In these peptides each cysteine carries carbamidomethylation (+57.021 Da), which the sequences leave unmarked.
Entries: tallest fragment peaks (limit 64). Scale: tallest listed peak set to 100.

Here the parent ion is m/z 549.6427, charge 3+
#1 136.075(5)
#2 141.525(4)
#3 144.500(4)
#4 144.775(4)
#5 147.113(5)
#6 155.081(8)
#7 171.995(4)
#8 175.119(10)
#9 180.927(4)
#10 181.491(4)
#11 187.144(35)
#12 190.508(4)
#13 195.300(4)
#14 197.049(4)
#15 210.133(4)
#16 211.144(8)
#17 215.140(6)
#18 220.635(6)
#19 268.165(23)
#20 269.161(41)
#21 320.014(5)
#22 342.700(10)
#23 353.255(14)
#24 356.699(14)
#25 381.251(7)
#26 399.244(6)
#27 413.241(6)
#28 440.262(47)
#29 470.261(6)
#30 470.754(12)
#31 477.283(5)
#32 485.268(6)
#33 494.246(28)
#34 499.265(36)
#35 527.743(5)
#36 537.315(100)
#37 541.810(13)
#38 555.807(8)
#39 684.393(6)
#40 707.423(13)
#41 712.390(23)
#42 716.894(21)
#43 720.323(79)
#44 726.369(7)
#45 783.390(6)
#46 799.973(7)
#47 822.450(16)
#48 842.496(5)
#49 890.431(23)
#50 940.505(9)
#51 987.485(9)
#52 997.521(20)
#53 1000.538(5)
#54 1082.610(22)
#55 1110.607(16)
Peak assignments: {"y1": 175.12, "y4": 440.26, "y4++": 220.64, "y5": 537.32, "y5++": 269.16, "y7": 707.42, "y8": 822.45, "y13++": 716.89, "b2": 215.14, "b6": 712.39, "b6++": 356.70, "b7++": 413.24, "b8": 940.51, "b8++": 470.75, "b9": 997.52, "b9++": 499.27, "b10": 1110.61, "b10++": 555.81, "a2": 187.14, "a6": 684.39, "a10": 1082.61, "internal IP": 211.14, "internal GIP": 268.17}
Top hit: TIGRFHLDGIPPAPR
Conf.: high, 99%
Lower-ranked matches: nothing close
Molecular formula: C75H119N23O19
Calculated mass: 1645.9053 Da
Bonds covered: 8 of 14
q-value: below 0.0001
Source protein: Chaperone protein DnaK (dnaK, A5FGL1)
Residues: 447-461
Protein's organism: Flavobacterium johnsoniae
Neutral mass: 1645.906 Da
Order not shown by the fragments: T1-I2, G3-H6, P12-P14

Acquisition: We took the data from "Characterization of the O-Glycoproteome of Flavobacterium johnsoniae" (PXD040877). Source organism: Flavobacterium johnsoniae UW101. Sample details: strain: UW101; extract: SDS-PAGE gel bands, trypsin digest. Protein cleavage by trypsin. Analysis was carried out on Orbitrap Fusion Lumos.